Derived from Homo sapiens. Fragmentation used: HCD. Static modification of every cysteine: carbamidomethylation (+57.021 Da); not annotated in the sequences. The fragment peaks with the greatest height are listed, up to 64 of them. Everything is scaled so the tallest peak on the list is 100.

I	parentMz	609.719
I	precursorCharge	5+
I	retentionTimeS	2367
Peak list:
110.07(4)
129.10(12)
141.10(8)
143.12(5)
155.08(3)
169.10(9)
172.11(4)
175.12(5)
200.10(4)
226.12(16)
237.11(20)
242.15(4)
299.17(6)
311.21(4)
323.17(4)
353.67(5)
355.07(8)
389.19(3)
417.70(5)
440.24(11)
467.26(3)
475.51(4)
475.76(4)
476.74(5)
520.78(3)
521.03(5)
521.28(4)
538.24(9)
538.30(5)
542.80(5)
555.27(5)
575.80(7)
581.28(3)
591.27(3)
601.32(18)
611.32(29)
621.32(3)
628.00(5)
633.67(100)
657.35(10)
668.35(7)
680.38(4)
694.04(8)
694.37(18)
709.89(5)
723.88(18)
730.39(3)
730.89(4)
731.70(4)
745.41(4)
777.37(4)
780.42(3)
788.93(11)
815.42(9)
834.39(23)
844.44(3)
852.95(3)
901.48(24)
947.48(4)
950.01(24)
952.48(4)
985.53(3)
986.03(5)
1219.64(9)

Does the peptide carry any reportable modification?
No, there is none to report.

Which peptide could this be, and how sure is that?
- HQGSGAAPAGIQAPPQSAAKPGLHFIDQHR	high, 99%

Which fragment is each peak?
175.12 = y1; 440.24 = y3; 555.27 = y4; 668.35 = y5; 815.42 = y6; 952.48 = y7; 476.74 = y7++; 1219.64 = y10; 709.89 = y12++; 745.41 = y13++; 788.93 = y14++; 852.95 = y15++; 901.48 = y16++; 601.32 = y16+++; 950.01 = y17++; 633.67 = y17+++; 985.53 = y18++; 657.35 = y18+++; 780.42 = y22+++; 538.24 = b6; 353.67 = b8++; 777.37 = b9; 389.19 = b9++; 834.39 = b10; 417.70 = b10++; 947.48 = b11; 844.44 = y15-NH3++; 591.27 = b7-H2O; 141.10 = int. AP-CO; 155.08 = int. PG; 169.10 = int. AP; 172.11 = int. QA-CO; 200.10 = int. QA; 226.12 = int. PQ; 242.15 = int. IQ; 299.17 = int. GIQ; 323.17 = int. PPQ; 467.26 = int. PAGIQ; 538.30 = int. PAGIQA; 110.07 = Imm-H; 986.03 = y18++ iso1

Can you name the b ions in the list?
b6, b8, b9, b10 and b11.

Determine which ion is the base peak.
m/z 633.67 is labelled y17+++, which refers to the last 17 residues (PPQSAAKPGLHFIDQHR), charge 3+.

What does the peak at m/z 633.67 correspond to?
m/z 633.67 corresponds to y17+++, i.e. the last 17 residues (PPQSAAKPGLHFIDQHR), charge 3+.